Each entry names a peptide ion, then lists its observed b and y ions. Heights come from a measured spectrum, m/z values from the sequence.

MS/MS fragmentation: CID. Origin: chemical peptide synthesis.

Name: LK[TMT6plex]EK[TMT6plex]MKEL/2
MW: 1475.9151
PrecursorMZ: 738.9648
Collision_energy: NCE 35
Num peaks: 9
471.349 120 b2
479.328 10 b4^2
503.794 20 y6^2
600.392 300 b3
608.896 300 b6^2
673.418 999 b7^2
682.423 500 y7^2
877.538 190 y5
1006.580 240 y6

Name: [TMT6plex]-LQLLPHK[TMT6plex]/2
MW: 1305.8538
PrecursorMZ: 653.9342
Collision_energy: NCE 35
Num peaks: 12
343.254 110 b1
376.276 250 y1
471.313 220 b2
513.335 110 y2
584.397 400 b3
610.387 999 y3
697.481 729 b4
723.471 140 y4
794.534 10 b5
836.556 90 y5
931.593 80 b6
964.614 60 y6

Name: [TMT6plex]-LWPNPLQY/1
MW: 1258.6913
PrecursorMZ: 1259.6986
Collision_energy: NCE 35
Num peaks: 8
520.277 50 y4
529.334 180 b2
731.372 130 y6
740.429 190 b4
837.482 20 b5
917.452 180 y7
950.566 150 b6
1078.625 999 b7

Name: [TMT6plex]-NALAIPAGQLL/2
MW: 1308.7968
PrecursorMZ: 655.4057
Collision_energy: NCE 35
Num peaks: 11
245.186 30 y2
415.250 20 b2
528.334 30 b3
598.356 909 y6
599.371 340 b4
711.440 120 y7
712.456 999 b5
782.477 20 y8
880.545 30 b7
895.561 20 y9
1065.625 60 b9

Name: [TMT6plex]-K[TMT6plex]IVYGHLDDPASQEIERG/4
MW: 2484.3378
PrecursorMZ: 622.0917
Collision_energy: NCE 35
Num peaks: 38
232.140 10 y2
361.183 20 y3
386.246 60 b6^3
400.294 20 b3^2
409.704 10 y7^2
423.941 30 b7^3
462.283 190 b8^3
474.267 60 y4
481.826 10 b4^2
493.749 130 y9^2
500.626 999 b9^3
510.336 50 b5^2
532.977 140 b10^3
551.262 40 y10^2
556.656 240 b11^3
578.866 190 b6^2
585.666 80 b12^3
587.428 20 b1
595.952 10 y16^3
603.310 190 y5
608.776 20 y11^2
628.352 20 b13^3
635.408 20 b7^2
665.318 30 y12^2
671.367 120 b14^3
692.921 50 b8^2
709.061 20 b15^3
731.368 60 y6
750.435 410 b9^2
752.076 20 b16^3
798.961 10 b10^2
818.400 120 y7
834.480 80 b11^2
877.996 20 b12^2
889.437 20 y8
986.490 170 y9
1101.517 20 y10
1216.544 10 y11

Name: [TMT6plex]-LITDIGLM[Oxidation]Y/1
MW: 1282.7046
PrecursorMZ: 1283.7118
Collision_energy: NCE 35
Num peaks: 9
456.338 100 b2
557.386 90 b3
672.413 999 b4
785.497 539 b5
828.381 10 y7
842.518 450 b6
941.465 20 y8
955.603 769 b7
1102.638 410 b8

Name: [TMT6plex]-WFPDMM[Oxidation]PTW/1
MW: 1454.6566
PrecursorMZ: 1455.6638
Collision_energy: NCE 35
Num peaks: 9
416.250 96 b1
563.318 385 b2
660.371 48 b3
775.398 999 b4
893.353 289 y7
906.438 397 b5
1040.422 277 y8
1053.474 373 b6
1251.574 96 b8

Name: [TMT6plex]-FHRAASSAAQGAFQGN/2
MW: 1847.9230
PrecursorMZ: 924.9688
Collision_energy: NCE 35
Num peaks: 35
318.141 29 y3
377.239 58 b1
465.209 43 y4
514.298 101 b2
529.291 72 b8^2
536.246 14 y5
564.809 72 b9^2
593.268 29 y6
628.839 174 b10^2
657.349 145 b11^2
668.324 72 y14^2
670.399 145 b3
692.868 695 b12^2
721.326 58 y7
736.853 116 y15^2
741.436 58 b4
766.402 478 b13^2
792.363 261 y8
812.473 174 b5
830.431 999 b14^2
858.942 622 b15^2
863.401 159 y9
899.505 101 b6
950.433 29 y10
986.537 43 b7
1037.465 14 y11
1057.574 188 b8
1128.611 203 b9
1179.539 14 y13
1256.670 232 b10
1313.691 29 b11
1335.640 29 y14
1384.728 145 b12
1472.699 43 y15
1531.797 87 b13

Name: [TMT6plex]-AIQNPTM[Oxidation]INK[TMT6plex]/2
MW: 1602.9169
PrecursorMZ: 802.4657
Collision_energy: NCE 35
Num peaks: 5
414.291 250 b2
542.350 500 b3
656.393 999 b4
948.539 749 y6
1062.582 250 y7

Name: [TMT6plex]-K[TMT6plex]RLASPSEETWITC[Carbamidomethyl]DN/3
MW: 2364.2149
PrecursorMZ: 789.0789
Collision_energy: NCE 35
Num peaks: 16
408.118 40 y3
507.845 30 b5^2
509.166 80 y4
599.887 10 b7^2
622.250 30 y5
664.409 70 b8^2
728.930 110 b9^2
779.454 80 b10^2
808.329 20 y6
872.493 509 b11^2
909.377 10 y7
929.035 999 b12^2
979.559 300 b13^2
1014.682 50 b5
1059.575 30 b14^2
1117.088 90 b15^2

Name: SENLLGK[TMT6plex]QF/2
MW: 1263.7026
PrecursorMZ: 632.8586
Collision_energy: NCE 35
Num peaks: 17
217.082 20 b2
294.145 90 y2
331.125 50 b3
411.258 10 y5^2
444.209 110 b4
467.800 70 y6^2
486.290 60 b7^2
524.821 130 y7^2
550.319 999 b8^2
557.293 220 b5
589.343 30 y8^2
614.314 50 b6
651.403 90 y3
708.424 589 y4
821.508 180 y5
934.592 50 y6
971.572 270 b7